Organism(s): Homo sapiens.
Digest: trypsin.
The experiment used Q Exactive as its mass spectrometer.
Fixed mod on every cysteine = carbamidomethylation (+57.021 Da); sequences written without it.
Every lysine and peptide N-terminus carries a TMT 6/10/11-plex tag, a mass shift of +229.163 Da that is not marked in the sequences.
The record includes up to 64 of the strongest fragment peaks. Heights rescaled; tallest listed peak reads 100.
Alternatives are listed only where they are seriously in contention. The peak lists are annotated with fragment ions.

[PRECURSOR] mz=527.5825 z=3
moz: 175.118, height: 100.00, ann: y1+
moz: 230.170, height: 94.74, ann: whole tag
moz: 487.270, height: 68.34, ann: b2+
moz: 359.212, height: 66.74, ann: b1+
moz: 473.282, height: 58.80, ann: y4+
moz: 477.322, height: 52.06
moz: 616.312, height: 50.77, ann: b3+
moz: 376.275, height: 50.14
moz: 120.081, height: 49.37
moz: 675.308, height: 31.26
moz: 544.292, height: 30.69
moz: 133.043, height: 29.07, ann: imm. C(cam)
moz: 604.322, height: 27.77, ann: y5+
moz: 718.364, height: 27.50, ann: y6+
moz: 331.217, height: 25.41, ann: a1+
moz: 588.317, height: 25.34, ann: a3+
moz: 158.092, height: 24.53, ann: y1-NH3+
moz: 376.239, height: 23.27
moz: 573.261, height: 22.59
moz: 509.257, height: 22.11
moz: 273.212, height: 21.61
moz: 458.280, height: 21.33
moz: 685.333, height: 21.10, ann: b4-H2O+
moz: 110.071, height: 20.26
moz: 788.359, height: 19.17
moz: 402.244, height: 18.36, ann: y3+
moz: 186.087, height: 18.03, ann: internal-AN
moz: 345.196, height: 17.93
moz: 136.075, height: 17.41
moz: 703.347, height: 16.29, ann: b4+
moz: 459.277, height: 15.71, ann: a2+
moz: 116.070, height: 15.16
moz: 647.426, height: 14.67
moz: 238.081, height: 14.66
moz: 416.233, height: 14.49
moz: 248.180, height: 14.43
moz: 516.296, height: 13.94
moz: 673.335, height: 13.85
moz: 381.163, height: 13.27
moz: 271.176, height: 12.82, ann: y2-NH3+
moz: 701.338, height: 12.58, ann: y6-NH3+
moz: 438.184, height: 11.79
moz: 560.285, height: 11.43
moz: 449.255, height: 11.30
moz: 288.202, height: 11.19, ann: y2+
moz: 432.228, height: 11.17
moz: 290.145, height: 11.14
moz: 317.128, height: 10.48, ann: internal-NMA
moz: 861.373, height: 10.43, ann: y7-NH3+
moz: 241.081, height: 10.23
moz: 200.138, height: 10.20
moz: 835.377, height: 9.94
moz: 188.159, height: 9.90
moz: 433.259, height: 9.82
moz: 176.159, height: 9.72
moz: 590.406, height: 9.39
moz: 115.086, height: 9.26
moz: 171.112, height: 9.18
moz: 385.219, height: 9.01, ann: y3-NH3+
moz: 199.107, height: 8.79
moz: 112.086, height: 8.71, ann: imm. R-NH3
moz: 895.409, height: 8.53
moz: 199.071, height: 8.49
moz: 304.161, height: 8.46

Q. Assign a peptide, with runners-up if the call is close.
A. EQESCNMANIR - 99%

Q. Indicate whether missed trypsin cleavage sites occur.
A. None.

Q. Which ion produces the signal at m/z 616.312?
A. For m/z 616.312, the assignment is b3+: the first 3 residues (EQE), charge 1+.